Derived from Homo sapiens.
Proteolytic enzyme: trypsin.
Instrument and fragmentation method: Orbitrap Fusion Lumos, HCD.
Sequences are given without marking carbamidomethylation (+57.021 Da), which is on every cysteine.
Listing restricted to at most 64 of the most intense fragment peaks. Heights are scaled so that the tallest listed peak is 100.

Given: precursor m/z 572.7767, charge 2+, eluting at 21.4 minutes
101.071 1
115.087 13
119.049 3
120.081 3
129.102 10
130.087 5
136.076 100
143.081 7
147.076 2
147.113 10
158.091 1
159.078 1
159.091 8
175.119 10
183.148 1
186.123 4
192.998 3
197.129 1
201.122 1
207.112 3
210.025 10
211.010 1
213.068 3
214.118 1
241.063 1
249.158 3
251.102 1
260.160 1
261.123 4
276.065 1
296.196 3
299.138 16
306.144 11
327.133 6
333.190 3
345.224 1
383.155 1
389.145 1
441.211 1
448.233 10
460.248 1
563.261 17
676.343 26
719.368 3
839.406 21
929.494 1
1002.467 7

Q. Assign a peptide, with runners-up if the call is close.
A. AAYYIDCIR, probability 0.99

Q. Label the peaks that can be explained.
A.
115.087 → a2
136.076 → immonium Y
143.081 → b2
158.091 → y1-NH3
175.119 → y1
276.065 → internal DC
299.138 → internal YY-CO
306.144 → b3
327.133 → internal YY
448.233 → y3
563.261 → y4
676.343 → y5
839.406 → y6
1002.467 → y7